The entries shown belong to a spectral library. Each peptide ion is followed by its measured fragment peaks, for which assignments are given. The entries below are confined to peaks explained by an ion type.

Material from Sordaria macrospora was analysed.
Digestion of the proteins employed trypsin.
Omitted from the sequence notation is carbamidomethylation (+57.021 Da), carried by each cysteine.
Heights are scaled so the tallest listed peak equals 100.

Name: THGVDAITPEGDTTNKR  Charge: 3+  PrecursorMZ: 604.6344
167.092 4 internal HG-CO
175.119 6 y1+
195.087 9 internal HG
199.107 10 internal TP
227.102 8 internal PE
239.113 23 b2+
272.124 3 internal GVD
296.135 6 b3+
343.160 6 internal GVDA
395.202 6 b4+
398.203 4 b8++
399.151 4 internal PEGD
460.723 3 y8++
492.219 3 b5-H2O+
509.251 34 y9++
510.229 6 b5+
518.304 5 y4+
559.771 7 y10++
563.258 6 b6-H2O+
581.268 41 b6+
619.352 18 y5+
666.358 6 a7+
676.346 6 b7-H2O+
694.351 33 b7+
734.375 5 y6+
777.388 16 b8-H2O+
791.400 40 y7+
795.397 10 b8+
902.428 4 y8-H2O+
920.444 23 y8+
999.476 7 y9-H2O+
1000.460 4 y9-NH3+
1017.494 100 y9+
1118.543 12 y10+
Confidence: 0.99

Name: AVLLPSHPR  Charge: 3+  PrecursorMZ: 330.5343
72.081 57 imm(V)
86.097 66 imm(L/I)
110.071 8 imm(H)
143.118 88 a2+
157.097 5 internal PS-CO
171.112 18 b2+
175.118 5 y1+
185.091 6 internal PS
185.164 4 internal VL-CO
199.180 41 internal LL-CO
205.118 3 y3++
213.159 7 internal VL
227.176 8 internal LL
235.116 1 internal HP
255.145 2 y2-NH3+
272.171 17 y2+
288.154 2 y5-H2O++
297.161 34 y5++
304.140 4 internal PSH-H2O
322.150 2 internal PSH
392.206 1 y3-NH3+
409.231 15 y3+
496.262 25 y4+
576.286 5 y5-NH3+
593.315 100 y5+
Confidence: 0.99

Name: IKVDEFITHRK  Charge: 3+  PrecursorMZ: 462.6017
110.071 6 imm(H)
120.081 9 imm(F)
129.102 100 y1-H2O+
215.102 10 internal VD
242.186 5 b2+
245.077 6 internal DE
271.164 4 y4++
303.214 6 y2+
344.146 11 internal VDE
392.144 5 internal DEF
401.239 4 y6++
424.906 5 y10+++
440.272 12 y3+
456.754 6 y7-H2O++
491.212 5 internal VDEF
541.322 53 y4+
654.405 25 y5+
732.394 9 b6+
801.473 14 y6+
930.509 28 y7+
1027.530 4 y8-H2O+
1045.548 46 y8+
1126.598 14 y9-H2O+
1144.619 89 y9+
1272.706 53 y10+
Confidence: 0.99

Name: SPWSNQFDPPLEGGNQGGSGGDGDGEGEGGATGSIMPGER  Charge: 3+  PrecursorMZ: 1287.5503
371.172 8 b3+
437.239 5 internal PPLE
441.209 6 y4-NH3+
458.236 100 y4+
554.236 3 b5-H2O+
572.249 6 b5+
589.276 45 y5+
683.277 6 b6-NH3+
700.305 9 b6+
702.361 7 y6+
789.396 7 y7+
830.352 5 b7-NH3+
846.414 14 y8+
945.381 10 b8-NH3+
947.462 21 y9+
962.401 58 b8+
1018.502 6 y10+
1075.521 8 y11+
1132.542 27 y12+
1261.584 4 y13+
1269.585 10 b11+
1318.606 18 y14+
1398.630 11 b12+
1504.668 17 y16+
1905.792 4 y21+
2882.219 15 y32-NH3+
2899.218 54 y32+
Confidence: 0.99

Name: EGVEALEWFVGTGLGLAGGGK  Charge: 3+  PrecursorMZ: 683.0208
187.107 11 y2-NH3+
201.123 6 internal VE-CO
229.118 13 internal VE
261.156 9 y3+
268.130 5 b3-H2O+
318.176 26 y4+
389.212 25 y5+
397.172 9 b4-H2O+
468.207 11 b5-H2O+
502.296 9 y6+
559.318 63 y7+
651.349 9 y14-H2O++
672.407 8 y8+
728.354 10 b7+
729.427 51 y9+
830.472 13 y10+
869.481 37 y11-H2O+
887.492 100 y11+
968.552 11 y12-H2O+
986.562 18 y12+
Confidence: 0.99

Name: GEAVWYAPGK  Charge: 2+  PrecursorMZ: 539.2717
84.045 2 imm(E-H2O)
84.081 3 imm(K-NH3)
102.055 3 imm(E)
129.102 5 y1-H2O+
130.086 2 y1-NH3+
136.076 3 imm(Y)
143.118 16 internal AV-CO
147.113 8 y1+
159.076 21 a2+
159.091 10 imm(W)
171.113 4 internal AV
186.123 3 y2-H2O+
187.071 60 b2+
204.134 12 y2+
240.098 2 b3-H2O+
258.108 56 b3+
283.176 6 y3-H2O+
286.155 6 internal VW
301.187 100 y3+
322.154 5 internal WY-CO
350.149 4 internal WY
352.675 4 y6-NH3++
354.212 4 y4-H2O+
372.223 32 y4+
421.186 5 internal WYA
449.218 3 internal VWY
520.252 3 internal AVWY
535.287 21 y5+
721.365 41 y6+
820.435 7 y7+
891.479 6 y8+
Confidence: 0.99